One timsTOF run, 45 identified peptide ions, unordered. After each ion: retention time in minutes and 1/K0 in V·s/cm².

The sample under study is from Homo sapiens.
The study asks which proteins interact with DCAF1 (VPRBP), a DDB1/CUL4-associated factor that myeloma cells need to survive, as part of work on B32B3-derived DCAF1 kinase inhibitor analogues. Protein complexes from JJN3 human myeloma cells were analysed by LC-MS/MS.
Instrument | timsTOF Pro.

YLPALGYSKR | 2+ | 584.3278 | 49.6 min | 0.939
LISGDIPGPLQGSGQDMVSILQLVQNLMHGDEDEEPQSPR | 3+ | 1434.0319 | 118.8 min | 1.213
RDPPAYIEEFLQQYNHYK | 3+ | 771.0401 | 96.4 min | 1.009
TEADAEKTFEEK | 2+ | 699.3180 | 37.2 min | 0.975
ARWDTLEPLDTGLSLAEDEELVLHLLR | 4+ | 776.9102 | 116.5 min | 0.961
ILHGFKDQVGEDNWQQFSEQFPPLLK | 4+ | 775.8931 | 99.9 min | 1.000
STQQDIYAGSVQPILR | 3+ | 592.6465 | 76.5 min | 0.893
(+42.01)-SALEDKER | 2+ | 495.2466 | 39.2 min | 0.813
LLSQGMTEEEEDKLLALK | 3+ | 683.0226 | 87.0 min | 0.939
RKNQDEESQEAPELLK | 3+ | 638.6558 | 40.2 min | 0.839
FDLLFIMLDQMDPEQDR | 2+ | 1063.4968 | 118.1 min | 1.203
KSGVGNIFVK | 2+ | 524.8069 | 40.9 min | 0.859
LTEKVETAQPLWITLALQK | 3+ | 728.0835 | 97.8 min | 0.983
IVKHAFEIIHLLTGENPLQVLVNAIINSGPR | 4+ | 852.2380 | 118.7 min | 1.051
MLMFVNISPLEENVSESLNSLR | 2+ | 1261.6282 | 113.5 min | 1.322
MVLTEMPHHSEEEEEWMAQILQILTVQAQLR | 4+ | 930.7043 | 114.9 min | 1.075
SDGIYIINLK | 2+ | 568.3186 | 83.6 min | 0.894
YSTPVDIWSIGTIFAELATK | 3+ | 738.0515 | 118.9 min | 0.982
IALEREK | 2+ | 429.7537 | 33.1 min | 0.786
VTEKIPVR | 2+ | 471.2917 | 33.8 min | 0.819
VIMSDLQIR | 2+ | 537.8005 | 68.9 min | 0.861
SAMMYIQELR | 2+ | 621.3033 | 79.5 min | 0.905
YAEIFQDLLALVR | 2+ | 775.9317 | 117.2 min | 1.040
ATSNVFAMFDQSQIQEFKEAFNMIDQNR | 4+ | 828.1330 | 113.5 min | 0.983
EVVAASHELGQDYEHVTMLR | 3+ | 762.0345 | 73.3 min | 0.988
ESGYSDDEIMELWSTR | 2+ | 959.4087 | 99.5 min | 1.131
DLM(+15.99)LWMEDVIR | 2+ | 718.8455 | 107.1 min | 0.964
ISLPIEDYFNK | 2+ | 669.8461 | 96.2 min | 0.939
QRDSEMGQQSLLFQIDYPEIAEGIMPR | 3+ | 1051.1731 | 108.5 min | 1.047
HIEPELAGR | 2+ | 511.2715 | 36.4 min | 0.831
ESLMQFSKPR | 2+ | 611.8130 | 50.2 min | 0.937
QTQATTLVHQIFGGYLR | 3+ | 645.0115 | 96.9 min | 0.892
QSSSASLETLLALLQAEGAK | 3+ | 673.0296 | 110.8 min | 0.938
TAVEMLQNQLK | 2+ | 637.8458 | 69.0 min | 0.928
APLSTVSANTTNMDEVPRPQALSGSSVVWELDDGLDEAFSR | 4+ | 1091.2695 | 109.0 min | 1.085
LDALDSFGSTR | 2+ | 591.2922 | 67.3 min | 0.884
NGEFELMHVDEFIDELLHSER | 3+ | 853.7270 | 113.2 min | 1.068
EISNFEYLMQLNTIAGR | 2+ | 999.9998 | 103.8 min | 1.133
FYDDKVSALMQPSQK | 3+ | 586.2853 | 67.5 min | 0.789
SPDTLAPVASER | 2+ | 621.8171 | 47.2 min | 0.916
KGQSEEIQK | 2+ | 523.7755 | 11.0 min | 0.815
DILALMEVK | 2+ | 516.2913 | 97.3 min | 0.857
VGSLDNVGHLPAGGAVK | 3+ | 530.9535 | 58.2 min | 0.776
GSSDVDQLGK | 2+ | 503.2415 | 32.9 min | 0.811
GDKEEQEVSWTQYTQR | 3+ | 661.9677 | 59.4 min | 0.898